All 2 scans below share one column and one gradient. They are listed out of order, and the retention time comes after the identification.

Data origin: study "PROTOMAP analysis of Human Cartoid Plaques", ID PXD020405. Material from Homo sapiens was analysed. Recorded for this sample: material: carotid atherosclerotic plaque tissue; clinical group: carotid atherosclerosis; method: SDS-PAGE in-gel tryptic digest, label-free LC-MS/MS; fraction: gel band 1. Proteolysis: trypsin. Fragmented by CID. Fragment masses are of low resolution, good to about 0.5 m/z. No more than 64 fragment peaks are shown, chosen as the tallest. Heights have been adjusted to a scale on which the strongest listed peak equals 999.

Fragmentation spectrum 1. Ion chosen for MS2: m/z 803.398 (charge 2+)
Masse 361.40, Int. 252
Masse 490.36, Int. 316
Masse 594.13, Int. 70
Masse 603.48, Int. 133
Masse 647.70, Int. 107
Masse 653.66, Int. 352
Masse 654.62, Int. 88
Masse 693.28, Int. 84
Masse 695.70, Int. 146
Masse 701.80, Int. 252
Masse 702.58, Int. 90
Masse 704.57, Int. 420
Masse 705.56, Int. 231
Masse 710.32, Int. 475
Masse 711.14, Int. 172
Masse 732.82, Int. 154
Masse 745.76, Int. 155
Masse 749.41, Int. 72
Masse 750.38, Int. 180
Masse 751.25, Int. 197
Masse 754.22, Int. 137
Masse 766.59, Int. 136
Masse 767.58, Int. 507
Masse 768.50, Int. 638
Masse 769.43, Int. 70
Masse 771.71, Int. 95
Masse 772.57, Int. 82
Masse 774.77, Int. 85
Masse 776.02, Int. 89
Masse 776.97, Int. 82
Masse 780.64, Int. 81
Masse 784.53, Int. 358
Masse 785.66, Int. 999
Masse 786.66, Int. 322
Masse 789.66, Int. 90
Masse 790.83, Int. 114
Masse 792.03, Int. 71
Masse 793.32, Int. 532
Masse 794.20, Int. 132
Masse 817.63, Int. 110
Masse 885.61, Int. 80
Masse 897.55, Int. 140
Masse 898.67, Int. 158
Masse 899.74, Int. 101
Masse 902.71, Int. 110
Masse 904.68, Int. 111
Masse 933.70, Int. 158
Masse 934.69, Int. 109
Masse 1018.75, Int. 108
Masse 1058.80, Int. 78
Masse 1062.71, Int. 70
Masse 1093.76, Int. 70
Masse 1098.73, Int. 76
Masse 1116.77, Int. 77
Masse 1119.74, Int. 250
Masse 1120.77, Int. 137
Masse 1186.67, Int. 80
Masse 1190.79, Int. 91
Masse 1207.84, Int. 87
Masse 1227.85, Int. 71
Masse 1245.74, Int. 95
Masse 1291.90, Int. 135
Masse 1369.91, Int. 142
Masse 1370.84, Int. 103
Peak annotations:
  710.32 y11^2
  704.57 y5
  490.36 y3
  361.40 y2
  705.56 y5 13C
  754.22 y12^2
  1291.90 y10
  603.48 y4
  904.68 y7
  902.71 b8
  817.63 y6
  1018.75 y8
  1245.74 b11
  1190.79 y9
  789.66 b7
  885.61 b8-17
  1116.77 b10
  1098.73 b10-18
  1227.85 b11-18
Top hit: VSQTD(cam)NSITLEWR (90%)
Retention time: 97.7 min

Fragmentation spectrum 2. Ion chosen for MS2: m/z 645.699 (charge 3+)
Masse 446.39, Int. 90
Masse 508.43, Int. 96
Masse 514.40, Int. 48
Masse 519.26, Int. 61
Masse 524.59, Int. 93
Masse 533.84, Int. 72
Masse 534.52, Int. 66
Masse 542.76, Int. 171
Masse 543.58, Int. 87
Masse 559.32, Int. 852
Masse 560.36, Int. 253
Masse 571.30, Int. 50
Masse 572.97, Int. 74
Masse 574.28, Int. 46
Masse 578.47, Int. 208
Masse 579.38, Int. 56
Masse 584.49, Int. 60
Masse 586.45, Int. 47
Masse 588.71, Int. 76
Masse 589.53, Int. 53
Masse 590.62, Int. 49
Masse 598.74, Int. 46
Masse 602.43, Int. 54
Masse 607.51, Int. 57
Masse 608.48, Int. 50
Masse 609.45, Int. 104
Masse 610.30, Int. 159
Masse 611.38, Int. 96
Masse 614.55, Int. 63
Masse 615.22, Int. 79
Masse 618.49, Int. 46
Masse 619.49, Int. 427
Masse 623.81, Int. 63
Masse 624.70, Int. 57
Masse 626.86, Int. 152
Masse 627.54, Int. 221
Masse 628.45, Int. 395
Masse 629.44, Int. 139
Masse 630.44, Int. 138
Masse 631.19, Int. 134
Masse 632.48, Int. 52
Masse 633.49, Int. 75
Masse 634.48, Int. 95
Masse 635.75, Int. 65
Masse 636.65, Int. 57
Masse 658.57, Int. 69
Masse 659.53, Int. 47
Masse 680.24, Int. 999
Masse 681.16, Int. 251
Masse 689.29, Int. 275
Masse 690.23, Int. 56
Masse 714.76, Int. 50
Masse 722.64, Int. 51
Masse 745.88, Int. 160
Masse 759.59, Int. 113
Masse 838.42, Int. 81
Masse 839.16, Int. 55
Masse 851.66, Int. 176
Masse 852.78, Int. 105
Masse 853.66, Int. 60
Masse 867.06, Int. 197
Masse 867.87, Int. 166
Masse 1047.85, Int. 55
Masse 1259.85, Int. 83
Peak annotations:
  680.24 b13-18^2
  559.32 y6
  689.29 b13^2
  560.36 y6 13C
  851.66 b8
  542.76 y11^2
  745.88 b14^2
  759.59 y8
  852.78 b8 13C
  609.45 b6
  508.43 b5
  524.59 b10^2
  446.39 y5
  1259.85 b12-18
  838.42 b16^2
  658.57 y7
  607.51 y12^2
  1047.85 b10
  722.64 b7
  714.76 y14^2
Top hit: SPPIITLEPVETVINAGGK (99%)
Retention time: 133.1 min